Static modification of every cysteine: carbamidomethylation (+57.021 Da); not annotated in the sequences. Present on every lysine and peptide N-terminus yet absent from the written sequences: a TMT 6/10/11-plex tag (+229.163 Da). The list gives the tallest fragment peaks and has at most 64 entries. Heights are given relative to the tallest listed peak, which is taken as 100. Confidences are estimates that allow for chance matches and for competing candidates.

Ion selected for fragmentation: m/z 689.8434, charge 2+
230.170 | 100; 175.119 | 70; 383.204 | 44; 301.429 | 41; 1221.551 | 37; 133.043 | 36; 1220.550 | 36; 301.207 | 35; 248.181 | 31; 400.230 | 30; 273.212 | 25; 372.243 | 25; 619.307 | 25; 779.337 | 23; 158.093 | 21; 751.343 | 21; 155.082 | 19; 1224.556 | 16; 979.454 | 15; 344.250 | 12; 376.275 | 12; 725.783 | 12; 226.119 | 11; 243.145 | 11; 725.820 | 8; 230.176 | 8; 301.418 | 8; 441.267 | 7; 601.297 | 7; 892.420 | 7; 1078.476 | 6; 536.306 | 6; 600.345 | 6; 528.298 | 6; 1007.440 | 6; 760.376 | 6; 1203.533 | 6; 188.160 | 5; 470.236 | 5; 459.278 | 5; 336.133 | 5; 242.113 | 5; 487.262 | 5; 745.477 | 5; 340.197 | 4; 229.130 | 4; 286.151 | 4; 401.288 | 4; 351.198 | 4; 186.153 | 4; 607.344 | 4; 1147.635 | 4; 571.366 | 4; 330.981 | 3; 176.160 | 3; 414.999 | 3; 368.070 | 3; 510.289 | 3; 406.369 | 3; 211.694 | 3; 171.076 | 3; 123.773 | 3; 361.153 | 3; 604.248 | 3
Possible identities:
1. AASCCLSPGAR | 99%
PTMs: only the fixed ones; Formula: C52[13C]4H96N17[15N]O18S2; Precursor error: +1.9 ppm; Explained intensity: 65%; Source protein: Myocardin-related transcription factor A (Mrtfa, Q8K4J6); Residues: 542-552; Measured neutral mass: 1377.672 Da; Residues the ladder does not order: P8-A10
Ions assigned: y_1 +R 175.119, y_4 +PGA 400.230, y_5 +S 487.262, y_6 +L 600.345, y_7 +C 760.376, y_9 +SC 1007.440, y_10 +A 1078.476, b_1 +A 301.207, b_2 +A 372.243, b_3 +S 459.278, b_4 +C 619.307, b_5 +C 779.337, b_6 +L 892.420, b_7 +S 979.454, y_1-NH3 158.093, y_2-NH3 229.130, y_3-NH3 286.151, y_4-NH3 383.204, y_5-NH3 470.236, b_3-H2O 441.267, b_4-H2O 601.297, a_1 273.212, a_2 344.250, a_5 751.343, internal PG 155.082, internal PGA 226.119, internal SPG 242.113, internal CLS 361.153, immonium C(cam) 133.043, whole tag 230.170

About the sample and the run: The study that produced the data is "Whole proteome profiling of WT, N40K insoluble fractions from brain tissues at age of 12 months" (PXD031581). The biological source of the sample is Mus musculus. Sample conditions: run type: fraction series; material: hippocampus; time: 12 months of age; extract: RIPA-insoluble fraction (8 M urea, 2% SDS); tmt mix: wild type and N40K transgenic; fraction: 36. enzyme=trypsin. How were the spectra acquired? On Q Exactive HF, using HCD.